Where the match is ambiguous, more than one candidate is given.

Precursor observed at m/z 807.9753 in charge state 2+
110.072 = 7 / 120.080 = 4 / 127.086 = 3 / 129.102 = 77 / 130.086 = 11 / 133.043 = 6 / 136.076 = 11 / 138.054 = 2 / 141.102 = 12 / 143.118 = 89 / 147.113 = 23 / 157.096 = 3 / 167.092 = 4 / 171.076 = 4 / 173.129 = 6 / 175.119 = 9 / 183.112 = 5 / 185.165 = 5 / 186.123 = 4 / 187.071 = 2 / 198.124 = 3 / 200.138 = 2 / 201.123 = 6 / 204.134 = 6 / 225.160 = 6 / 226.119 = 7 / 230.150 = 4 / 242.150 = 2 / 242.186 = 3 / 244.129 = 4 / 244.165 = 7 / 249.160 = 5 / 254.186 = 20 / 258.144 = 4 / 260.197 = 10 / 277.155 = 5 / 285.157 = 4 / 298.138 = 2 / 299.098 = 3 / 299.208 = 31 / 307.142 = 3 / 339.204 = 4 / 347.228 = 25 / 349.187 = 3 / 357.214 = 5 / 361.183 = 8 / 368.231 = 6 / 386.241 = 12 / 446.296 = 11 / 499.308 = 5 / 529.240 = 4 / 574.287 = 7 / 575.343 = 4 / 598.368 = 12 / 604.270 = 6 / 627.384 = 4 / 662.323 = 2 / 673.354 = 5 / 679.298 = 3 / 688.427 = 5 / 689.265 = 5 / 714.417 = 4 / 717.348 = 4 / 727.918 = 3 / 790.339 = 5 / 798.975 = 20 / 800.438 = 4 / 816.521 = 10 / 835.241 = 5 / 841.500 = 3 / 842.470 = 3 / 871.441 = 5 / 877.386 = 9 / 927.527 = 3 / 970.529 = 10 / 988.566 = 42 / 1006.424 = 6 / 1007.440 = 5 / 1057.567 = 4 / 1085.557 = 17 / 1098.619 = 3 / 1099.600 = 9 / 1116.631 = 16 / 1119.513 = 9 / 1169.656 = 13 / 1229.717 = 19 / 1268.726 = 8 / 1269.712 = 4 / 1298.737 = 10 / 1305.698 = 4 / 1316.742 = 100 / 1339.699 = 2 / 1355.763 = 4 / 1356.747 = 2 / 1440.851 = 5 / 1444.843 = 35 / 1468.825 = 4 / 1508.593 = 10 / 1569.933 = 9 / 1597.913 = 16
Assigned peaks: 147.113 y1 +K, 260.197 y2 +L, 347.228 y3 +S, 446.296 y4 +V, 575.343 y5 +E, 688.427 y6 +L, 816.521 y7 +K, 988.566 y9 +GD, 1116.631 y10 +Q, 1229.717 y11 +L, 1316.742 y12 +S, 1444.843 y13 +K, 299.208 b2 +[+57.0215]-LK, 386.241 b3 +S, 627.384 b5 +LQ, 927.527 b8 +GDK, 1169.656 b10 +LE, 1268.726 b11 +V, 1355.763 b12 +S, 1468.825 b13 +L, 129.102 y1-H2O, 130.086 y1-NH3, 242.186 y2-H2O, 1098.619 y10-H2O, 1099.600 y10-NH3, 1298.737 y12-H2O, 714.417 y13-NH3²⁺, 368.231 b3-H2O, 143.118 a1, 1440.851 a13, 798.975 precursor-H2O²⁺, 173.129 SL-CO internal, 183.112 SL-H2O internal, 201.123 SL internal, 242.150 LQ internal, 244.129 DK internal, 357.214 DKL internal
Best candidate: [+57.0215]-LKSLQGDKLEVSLK, probability 65%; or LK[+57.0215]SLQGDKLEVSLK, probability 15%
The site of the modification is ambiguous.
Protein: Transforming growth factor-beta-induced protein ig-h3 (TGFBI, Q15582)
Measured neutral mass: 1613.936 Da

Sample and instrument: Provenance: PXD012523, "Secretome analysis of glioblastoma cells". The sample was obtained from Homo sapiens. Sample conditions: strain: LN308 glioblastoma cell line; material: conditioned medium (secretome); medium: serum-free DMEM; extract: ethanol-precipitated proteins, tryptic digest. The enzyme used for digestion was trypsin. The measurements were made on Q Exactive.